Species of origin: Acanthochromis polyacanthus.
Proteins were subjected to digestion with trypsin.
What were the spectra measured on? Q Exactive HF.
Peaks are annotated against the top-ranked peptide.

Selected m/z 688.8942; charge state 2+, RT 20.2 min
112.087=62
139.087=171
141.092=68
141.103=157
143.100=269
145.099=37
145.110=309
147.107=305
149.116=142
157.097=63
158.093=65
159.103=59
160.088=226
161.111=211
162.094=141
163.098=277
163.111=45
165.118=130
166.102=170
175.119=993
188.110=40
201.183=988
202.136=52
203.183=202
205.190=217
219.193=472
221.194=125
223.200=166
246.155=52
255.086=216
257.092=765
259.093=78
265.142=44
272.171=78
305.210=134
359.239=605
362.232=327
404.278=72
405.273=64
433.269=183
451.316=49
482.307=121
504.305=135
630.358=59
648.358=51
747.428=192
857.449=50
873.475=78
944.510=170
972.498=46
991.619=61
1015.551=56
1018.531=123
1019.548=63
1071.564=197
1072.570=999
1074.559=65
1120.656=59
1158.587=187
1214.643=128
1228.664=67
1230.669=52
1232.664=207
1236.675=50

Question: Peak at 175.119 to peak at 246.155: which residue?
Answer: The two peaks differ by 71.036; this matches alanine (A), residue mass 71.037.

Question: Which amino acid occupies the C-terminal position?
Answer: The residue is arginine (R).

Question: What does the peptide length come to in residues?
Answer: A total of 12 residues.

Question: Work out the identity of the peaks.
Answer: [(175.12, "y1"), (246.16, "y2"), (359.24, "y3"), (630.36, "y6"), (873.48, "y9"), (944.51, "y10"), (1015.55, "y11"), (362.23, "b1"), (433.27, "b2"), (504.31, "b3"), (648.36, "b5"), (747.43, "b6"), (1018.53, "b9"), (158.09, "y1-NH3"), (405.27, "a2"), (112.09, "imm. R-NH3"), (305.21, "tag ion")]

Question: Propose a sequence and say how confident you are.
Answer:
#1 (itraq8)-GAASGVVGDLAR, probability 0.99

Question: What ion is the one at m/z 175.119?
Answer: You are looking at y1 at m/z 175.119, which corresponds to the last residue (R), charge 1+.

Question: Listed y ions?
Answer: y1, y2, y3, y6, y9, y10 and y11.